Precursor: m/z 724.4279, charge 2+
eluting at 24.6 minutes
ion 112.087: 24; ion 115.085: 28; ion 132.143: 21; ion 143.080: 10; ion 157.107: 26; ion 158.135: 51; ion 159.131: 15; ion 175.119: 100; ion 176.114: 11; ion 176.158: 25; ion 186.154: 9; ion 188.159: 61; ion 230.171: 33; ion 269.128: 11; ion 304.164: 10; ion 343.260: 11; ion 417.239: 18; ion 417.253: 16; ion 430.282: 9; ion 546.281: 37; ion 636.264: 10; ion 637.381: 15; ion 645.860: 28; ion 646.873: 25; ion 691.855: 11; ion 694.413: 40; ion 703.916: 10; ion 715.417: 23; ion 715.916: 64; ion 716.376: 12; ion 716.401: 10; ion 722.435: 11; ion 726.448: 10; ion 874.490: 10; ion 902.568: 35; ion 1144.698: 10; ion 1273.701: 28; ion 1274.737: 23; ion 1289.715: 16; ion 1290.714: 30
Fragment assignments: 112.087 = imm. R-NH3 | 157.107 = y1-H2O | 175.119 = y1 | 230.171 = whole tag | 304.164 = y2 | 343.260 = b1 | 417.239 = y3 | 430.282 = b2 | 546.281 = y4 | 637.381 = b7^2+ | 715.417 = precursor-H2O^2+ | 715.916 = precursor-NH3^2+ | 902.568 = b4 | 1144.698 = b6
Sequence: [TMT6plex]-LSK[TMT6plex]DEIER
Match probability: 99%
Formula: C57[13C]8H112N14[15N]2O20
Monoisotopic mass: 1446.8448 Da
Precursor mass error: -2.4 ppm
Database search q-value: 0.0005
Measured neutral mass: 1446.841 Da

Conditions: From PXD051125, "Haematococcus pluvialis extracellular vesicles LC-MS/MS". Recorded for this sample: organism: Haematococcus pluvialis; material: extracellular vesicles from culture medium; treatment: high light (350 µmol/m2/s) and sodium acetate (45 mM) stress; extract: exosome protein extraction kit, tryptic peptides; method: TMT labelling, HPLC fractionation, LC-MS/MS. enzyme=trypsin.